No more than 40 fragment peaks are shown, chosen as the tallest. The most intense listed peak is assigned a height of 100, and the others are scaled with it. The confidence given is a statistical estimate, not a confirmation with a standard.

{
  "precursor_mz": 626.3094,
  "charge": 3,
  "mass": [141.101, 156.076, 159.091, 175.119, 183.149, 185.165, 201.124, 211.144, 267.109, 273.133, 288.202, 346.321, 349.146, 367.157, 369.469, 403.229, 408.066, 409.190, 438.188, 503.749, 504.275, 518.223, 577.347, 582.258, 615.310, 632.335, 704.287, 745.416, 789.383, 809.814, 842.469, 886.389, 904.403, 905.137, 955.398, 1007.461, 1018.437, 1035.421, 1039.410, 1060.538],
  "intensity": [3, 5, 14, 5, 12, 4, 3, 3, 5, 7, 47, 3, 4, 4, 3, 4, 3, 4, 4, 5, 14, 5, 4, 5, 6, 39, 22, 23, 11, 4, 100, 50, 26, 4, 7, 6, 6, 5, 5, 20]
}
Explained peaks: W immonium (159.091); y1 (175.119); int(PL-CO) (183.149); int(IS) (201.124); int(PL) (211.144); int(HE) (267.109); a2 (273.133); y2 (288.202); y3 (403.229); b6++ (409.190); b3 (438.188); y4 (504.275); b8++ (518.223); y5-NH3 (615.310); y5 (632.335); b5 (704.287); y6 (745.416); y7 (842.469); b7-H2O (886.389); b7 (904.403); y9 (1060.538)
Sequence: NWHEHISMPLQTDLR (almost certain, 99%)
Mods: none
Molecular formula: C82H125N25O24S
Explained intensity: 82%
From protein: Serine/threonine-protein kinase/endoribonuclease IRE2 (ERN2, Q76MJ5)
Residues: 822-836
Neutral mass: 1875.906 Da
Cleavage: one end was not made by the enzyme

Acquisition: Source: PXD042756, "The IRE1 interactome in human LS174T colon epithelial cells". Derived from Homo sapiens. Experimental condition: strain: LS174T; material: colon epithelial cell line. Proteolytic enzyme: trypsin. The experiment used Q Exactive as its mass spectrometer. Peaks come from MaxQuant's processed lists, in which most multiply charged fragments are given as 1+.